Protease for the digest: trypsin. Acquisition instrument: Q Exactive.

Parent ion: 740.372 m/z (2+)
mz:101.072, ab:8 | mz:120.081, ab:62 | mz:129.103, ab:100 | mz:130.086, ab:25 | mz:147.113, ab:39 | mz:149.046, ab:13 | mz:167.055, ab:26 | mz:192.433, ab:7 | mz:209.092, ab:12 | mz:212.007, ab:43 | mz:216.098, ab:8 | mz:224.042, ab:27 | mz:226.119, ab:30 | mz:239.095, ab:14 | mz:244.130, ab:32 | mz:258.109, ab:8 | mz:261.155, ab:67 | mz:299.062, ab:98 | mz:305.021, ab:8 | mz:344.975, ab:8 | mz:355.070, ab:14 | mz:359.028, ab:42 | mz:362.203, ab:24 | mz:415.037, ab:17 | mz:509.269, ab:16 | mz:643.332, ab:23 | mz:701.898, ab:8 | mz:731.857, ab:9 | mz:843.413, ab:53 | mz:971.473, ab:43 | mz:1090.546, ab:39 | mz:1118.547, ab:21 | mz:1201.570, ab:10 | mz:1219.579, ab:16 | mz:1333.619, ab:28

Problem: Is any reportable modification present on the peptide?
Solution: The answer is no.

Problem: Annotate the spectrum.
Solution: 147.11: y1 | 261.16: y2 | 362.20: y3 | 509.27: y4 | 643.33: b6 | 843.41: b8 | 971.47: b9 | 1118.55: b10 | 1219.58: b11 | 1333.62: b12 | 129.10: y1-H2O | 130.09: y1-NH3 | 244.13: y2-NH3 | 1201.57: b11-H2O | 1090.55: a10 | 731.86: prec-NH3 2+ | 216.10: int TN | 258.11: int EQ | 101.07: imm(Q) | 120.08: imm(F)

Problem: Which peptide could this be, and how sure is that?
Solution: RMGLNAAEQFTNK
Confidence: firm, 99%